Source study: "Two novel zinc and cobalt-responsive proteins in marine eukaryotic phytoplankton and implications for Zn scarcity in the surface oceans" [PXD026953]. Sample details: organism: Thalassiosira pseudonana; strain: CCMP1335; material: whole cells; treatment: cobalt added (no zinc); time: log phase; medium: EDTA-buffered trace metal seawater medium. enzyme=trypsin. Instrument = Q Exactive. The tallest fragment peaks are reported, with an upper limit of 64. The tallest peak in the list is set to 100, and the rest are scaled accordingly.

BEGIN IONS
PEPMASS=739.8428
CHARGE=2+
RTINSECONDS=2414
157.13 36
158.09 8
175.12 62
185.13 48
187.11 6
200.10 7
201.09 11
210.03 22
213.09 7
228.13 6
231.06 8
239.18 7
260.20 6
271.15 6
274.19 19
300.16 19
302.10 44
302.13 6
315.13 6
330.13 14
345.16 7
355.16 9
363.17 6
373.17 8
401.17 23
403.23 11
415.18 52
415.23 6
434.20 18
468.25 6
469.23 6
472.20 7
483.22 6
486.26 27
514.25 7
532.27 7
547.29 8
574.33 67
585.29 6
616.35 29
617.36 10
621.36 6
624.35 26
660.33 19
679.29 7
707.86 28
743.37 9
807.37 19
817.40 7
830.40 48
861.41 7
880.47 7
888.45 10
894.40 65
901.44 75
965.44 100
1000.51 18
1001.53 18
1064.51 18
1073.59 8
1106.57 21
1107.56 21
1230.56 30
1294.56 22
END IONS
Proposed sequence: LADDVASM[+15.9949]QEEVR
Match confidence: firm
Chemical formula: C59H99N17O25S; Calculated mass: 1477.6719 Da; Mass error: -0.6 ppm; Intensity explained: 66%; Order not fixed by the main ion series: L1-A2
Peak assignments: 157.13 is a2 | 158.09 is y1-NH3 | 175.12 is y1 | 185.13 is b2 | 231.06 is internal DD | 274.19 is y2 | 300.16 is b3 | 302.10 is internal ADD | 330.13 is internal DDV | 373.17 is internal DVAS | 401.17 is internal ADDV | 403.23 is y3 | 415.18 is b4 | 483.22 is y8^2+ | 486.26 is a5 | 514.25 is b5 | 532.27 is y4 | 585.29 is b6 | 660.33 is y5 | 743.37 is y6-CH4SO | 807.37 is y6 | 830.40 is y7-CH4SO | 894.40 is y7 | 901.44 is y8-CH4SO | 965.44 is y8 | 1000.51 is y9-CH4SO | 1064.51 is y9 | 1230.56 is y11-CH4SO | 1294.56 is y11